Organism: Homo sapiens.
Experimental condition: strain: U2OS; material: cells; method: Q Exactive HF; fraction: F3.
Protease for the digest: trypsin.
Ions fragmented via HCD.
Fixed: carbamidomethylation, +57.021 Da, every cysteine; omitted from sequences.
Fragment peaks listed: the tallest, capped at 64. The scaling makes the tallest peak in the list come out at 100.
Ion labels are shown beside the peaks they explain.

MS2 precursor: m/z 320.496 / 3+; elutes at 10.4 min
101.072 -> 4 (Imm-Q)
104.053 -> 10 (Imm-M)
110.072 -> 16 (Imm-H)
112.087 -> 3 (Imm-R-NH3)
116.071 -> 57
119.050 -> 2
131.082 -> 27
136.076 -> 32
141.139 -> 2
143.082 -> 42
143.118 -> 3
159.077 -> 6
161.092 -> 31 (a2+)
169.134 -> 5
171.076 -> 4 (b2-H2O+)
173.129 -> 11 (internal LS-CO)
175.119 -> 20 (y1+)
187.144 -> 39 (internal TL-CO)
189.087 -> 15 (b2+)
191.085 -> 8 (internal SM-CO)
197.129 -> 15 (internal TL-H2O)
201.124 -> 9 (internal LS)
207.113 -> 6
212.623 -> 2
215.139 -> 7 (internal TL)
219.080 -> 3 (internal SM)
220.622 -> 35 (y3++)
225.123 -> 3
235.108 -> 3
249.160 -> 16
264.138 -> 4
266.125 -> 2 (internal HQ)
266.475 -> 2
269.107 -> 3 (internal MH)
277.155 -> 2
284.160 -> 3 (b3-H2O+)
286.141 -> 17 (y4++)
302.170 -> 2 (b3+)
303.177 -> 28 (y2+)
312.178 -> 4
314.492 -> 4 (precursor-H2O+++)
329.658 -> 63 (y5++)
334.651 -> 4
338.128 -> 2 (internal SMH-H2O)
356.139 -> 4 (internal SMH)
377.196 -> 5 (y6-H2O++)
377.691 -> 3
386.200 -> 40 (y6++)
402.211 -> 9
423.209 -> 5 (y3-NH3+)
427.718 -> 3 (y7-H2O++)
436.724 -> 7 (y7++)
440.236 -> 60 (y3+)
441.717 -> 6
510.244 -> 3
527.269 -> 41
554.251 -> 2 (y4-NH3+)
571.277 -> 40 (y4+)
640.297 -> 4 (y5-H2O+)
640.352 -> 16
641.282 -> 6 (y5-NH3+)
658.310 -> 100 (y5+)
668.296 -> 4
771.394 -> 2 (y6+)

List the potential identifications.
1) STLSMHQR | 99%

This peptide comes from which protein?
Zinc finger protein 484 (ZNF484, Q5JVG2), residues 565 to 572.

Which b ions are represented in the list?
b2 and b3.

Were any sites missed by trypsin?
Missed sites: 0.

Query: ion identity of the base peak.
The peak at m/z 658.310 comes from y5+, that is, the last 5 residues (SMHQR), charge 1+.